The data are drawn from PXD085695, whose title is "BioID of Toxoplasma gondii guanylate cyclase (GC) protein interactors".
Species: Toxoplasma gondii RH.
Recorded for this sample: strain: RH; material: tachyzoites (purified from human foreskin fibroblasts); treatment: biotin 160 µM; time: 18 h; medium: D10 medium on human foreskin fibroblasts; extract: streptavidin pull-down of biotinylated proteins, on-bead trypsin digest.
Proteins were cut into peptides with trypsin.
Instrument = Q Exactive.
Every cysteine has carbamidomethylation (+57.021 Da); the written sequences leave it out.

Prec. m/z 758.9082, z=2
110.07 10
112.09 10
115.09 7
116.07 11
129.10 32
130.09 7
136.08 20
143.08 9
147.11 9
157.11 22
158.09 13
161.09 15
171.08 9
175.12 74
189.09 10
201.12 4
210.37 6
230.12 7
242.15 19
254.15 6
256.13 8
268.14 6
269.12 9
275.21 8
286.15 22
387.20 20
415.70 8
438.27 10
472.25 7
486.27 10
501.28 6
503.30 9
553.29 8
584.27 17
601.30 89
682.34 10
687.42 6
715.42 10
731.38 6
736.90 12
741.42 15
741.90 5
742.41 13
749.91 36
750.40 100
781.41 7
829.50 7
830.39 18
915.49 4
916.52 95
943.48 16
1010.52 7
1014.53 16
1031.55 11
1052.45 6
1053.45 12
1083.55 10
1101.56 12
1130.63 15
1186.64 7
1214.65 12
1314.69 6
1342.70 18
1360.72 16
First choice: RTEVDSAALASLQR, probability 0.99
Modified residues: none
Elemental formula: C62H109N21O23
Monoisotopic mass: 1515.8005 Da
Mass error: +0.9 ppm
Share of listed intensity explained: 72%
Bond coverage: 11 of 13
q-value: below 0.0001
Species: Toxoplasma gondii
Residues whose order the peaks leave open: T2-E3
Fragment assignments: Imm-R-17 (112.09), int(AA-28) (115.09), int(AA) (143.08), y(1)-18 (157.11), y(1)-17 (158.09), y(1) (175.12), int(SL) (201.12), int(SAA) (230.12), int(LQ) (242.15), y(2)-17 (286.15), b(3) (387.20), b(8)^2+ (415.70), b(9)^2+ (472.25), b(4) (486.27), y(4) (503.30), b(5)-17 (584.27), b(5) (601.30), y(6) (687.42), y(7)-17 (741.42), parent-18^2+ (749.91), parent-17^2+ (750.40), y(8) (829.50), b(8) (830.39), a(9) (915.49), y(9) (916.52), b(9) (943.48), b(10) (1014.53), y(10) (1031.55), b(11)-18 (1083.55), b(11) (1101.56), y(11) (1130.63), b(12) (1214.65), b(13) (1342.70), y(13) (1360.72)